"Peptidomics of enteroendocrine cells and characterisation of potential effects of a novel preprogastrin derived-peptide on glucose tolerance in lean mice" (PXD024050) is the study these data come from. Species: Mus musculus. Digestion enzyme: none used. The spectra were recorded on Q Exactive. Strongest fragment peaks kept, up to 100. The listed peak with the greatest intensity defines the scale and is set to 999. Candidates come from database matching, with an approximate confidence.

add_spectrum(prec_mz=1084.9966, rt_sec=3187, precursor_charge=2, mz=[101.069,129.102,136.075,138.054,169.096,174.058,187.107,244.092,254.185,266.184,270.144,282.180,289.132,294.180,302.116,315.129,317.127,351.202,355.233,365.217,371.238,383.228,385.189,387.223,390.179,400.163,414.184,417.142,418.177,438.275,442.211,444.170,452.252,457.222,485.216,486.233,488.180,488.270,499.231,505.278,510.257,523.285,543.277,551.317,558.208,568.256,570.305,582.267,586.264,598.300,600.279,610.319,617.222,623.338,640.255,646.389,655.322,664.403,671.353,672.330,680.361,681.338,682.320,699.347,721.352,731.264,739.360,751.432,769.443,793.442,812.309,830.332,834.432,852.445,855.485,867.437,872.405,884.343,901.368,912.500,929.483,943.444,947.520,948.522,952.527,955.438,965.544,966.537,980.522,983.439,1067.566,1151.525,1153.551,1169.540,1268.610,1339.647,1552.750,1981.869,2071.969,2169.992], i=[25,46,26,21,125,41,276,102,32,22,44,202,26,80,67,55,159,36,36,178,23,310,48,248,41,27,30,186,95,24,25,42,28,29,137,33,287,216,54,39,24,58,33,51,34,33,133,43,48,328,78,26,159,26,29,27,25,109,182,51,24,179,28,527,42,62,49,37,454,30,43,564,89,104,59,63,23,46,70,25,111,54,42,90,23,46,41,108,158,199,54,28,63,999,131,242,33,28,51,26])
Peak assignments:
ion	m/z
imm. Q	101.069
y2-H2O	169.096
b1	174.058
y2	187.107
b2	302.116
internal QDA	315.129
b3	417.142
internal QDAE	444.170
b4	488.180
b5	617.222
y6	672.330
b6	731.264
b7	830.332
y8	872.405
b8-NH3	884.343
b8	901.368
y9	943.444
y11-H2O	1151.525
y11	1169.540
y12	1268.610
y13	1339.647
y15	1552.750
Putative IDs:
1) [Acetyl]-MQDAENVAVPEAAEERAEPA (99%)
Mods: acetylation on the N-terminus; Molecular formula: C89H141N25O36S; Error: +4.4 ppm; Share of listed intensity explained: 35%; Source protein: Eukaryotic translation initiation factor 3 subunit B (Eif3b, Q8JZQ9); Protein positions: 1-20; Protein's organism: Mus musculus; Order taken from the database: P10-E11, A13-E14, E15-E18, P19-A20